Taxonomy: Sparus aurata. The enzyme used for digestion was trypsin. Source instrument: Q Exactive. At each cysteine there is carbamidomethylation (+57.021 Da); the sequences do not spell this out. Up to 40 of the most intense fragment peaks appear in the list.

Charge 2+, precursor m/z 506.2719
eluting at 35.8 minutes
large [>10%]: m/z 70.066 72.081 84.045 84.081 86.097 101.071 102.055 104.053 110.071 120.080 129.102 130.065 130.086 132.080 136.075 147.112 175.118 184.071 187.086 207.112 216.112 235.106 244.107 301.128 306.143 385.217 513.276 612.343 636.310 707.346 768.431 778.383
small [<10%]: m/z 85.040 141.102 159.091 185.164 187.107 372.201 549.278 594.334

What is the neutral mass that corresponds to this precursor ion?
1010.529 Da, found by subtracting 1.00728 from the m/z and multiplying the difference by 2.

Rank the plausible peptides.
GWGVVGAHTK (confidence 0.99)

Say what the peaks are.
a2 at 216.112, imm. V at 72.081, y1-H2O at 129.102, b2 at 244.107, y8 at 768.431, y6 at 612.343, imm. K-NH3 at 84.081, b3 at 301.128, imm. H at 110.071, y5 at 513.276, y1 at 147.112, y1-NH3 at 130.086, y3 at 385.217, y6-H2O at 594.334, imm. W at 159.091

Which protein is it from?
Peptidoglycan recognition protein 5 (pglyrp5, A0A671V1U8), residues 85 to 94.